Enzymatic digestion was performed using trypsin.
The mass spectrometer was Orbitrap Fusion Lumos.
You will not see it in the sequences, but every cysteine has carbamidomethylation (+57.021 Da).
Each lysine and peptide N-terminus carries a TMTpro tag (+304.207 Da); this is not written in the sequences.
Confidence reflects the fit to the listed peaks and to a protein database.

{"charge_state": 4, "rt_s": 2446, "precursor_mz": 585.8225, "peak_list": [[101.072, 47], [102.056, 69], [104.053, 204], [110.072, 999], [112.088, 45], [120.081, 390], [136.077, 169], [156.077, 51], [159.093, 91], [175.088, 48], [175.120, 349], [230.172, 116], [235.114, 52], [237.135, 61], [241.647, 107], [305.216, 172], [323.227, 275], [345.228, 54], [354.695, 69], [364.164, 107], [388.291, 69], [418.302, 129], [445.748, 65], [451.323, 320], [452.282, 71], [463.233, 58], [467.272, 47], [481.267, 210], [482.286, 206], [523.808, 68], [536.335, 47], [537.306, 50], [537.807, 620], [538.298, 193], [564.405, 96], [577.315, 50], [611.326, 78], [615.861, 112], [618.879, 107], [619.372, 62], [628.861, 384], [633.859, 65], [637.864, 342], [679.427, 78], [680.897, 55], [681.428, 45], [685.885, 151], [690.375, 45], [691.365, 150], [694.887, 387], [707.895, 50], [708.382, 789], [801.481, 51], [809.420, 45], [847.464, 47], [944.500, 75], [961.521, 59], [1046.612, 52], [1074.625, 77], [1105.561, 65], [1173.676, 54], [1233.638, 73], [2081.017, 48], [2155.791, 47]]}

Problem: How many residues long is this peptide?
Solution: 17 residues.

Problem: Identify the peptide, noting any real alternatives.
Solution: RWNEALVTNMLPEHVAR - 99%

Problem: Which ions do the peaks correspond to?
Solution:
ion	m/z
E immonium	102.056
M immonium	104.053
H immonium	110.072
R-NH3 immonium	112.088
W immonium	159.093
y1	175.120
internal HV	237.135
y4²⁺	241.647
tag ion	305.216
y3	345.228
y6²⁺	354.695
internal PEH	364.164
b4²⁺	445.748
internal PEHV	463.233
b5²⁺	481.267
y4	482.286
b6²⁺	537.807
y5	611.326
b8-H2O²⁺	628.861
b8²⁺	637.864
b9-H2O²⁺	685.885
y12²⁺	690.375
b9²⁺	694.887
y6	708.382
b5-NH3	944.500
b5	961.521
b7	1173.676

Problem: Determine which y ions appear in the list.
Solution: y1, y3, y4, y5, y6 and y12.

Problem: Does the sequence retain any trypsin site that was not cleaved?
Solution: Yes; the enzyme missed 1, after R1.

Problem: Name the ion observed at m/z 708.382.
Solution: The peak at m/z 708.382 belongs to y6, i.e. the last 6 residues (PEHVAR), charge 1+.